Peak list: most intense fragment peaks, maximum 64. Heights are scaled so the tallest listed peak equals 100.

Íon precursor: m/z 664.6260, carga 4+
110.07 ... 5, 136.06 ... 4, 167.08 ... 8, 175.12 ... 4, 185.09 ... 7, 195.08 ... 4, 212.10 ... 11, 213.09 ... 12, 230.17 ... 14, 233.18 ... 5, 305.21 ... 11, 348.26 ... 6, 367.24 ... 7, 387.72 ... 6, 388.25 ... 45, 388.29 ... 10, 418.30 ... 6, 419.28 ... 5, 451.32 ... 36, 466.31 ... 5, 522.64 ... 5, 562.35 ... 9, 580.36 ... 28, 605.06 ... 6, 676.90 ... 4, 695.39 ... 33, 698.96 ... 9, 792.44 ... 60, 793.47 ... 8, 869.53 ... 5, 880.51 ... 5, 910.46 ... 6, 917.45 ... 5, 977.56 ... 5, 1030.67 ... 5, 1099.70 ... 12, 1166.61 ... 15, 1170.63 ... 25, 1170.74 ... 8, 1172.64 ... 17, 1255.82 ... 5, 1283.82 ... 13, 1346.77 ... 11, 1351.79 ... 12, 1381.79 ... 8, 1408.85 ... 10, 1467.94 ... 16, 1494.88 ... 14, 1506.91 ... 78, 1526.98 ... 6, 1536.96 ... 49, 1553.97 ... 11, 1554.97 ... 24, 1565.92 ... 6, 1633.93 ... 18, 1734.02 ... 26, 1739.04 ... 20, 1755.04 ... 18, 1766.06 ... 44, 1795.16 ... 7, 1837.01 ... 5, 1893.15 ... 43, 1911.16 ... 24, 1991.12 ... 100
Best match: (tmtpro)-RK(tmtpro)HS(ph)AILASPNPDEK(tmtpro) (99%)
Modified residues: a TMTpro tag on the N-terminus, a TMTpro tag on K2, phosphorylation on S4 and a TMTpro tag on K15 | Elemental formula: C95[13C]21H195N26[15N]6O35P | Calculated monoisotopic mass: 2654.4727 Da | Precursor error: +0.8 ppm | Bond coverage: 8 of 14
Identified fragments: {"792.44": "y4", "1766.06": "b11-H3PO4", "451.32": "y1", "695.39": "y3", "580.36": "y2", "1554.97": "b9-H3PO4", "1467.94": "b8-H3PO4", "1494.88": "b7", "1283.82": "b6-H3PO4", "1099.70": "b4-H3PO4", "305.21": "cleaved tag", "698.96": "b7-H3PO4²⁺", "562.35": "y2-H2O", "1381.79": "b6", "1170.74": "b5-H3PO4", "1565.92": "b8", "387.72": "y4-H2O²⁺", "1030.67": "b3", "522.64": "b8³⁺", "110.07": "imm H"}

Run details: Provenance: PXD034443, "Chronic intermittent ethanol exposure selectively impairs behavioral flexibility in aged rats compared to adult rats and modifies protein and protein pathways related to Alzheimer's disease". The sample comes from Rattus norvegicus. Sample details: material: hippocampus; time: aged (70 weeks old at start); extract: phosphopeptide enrichment; tmt mix: ethanol gavage and water gavage rats; fraction: 4. Proteolysis was carried out with trypsin. The instrument in this experiment was Q Exactive HF.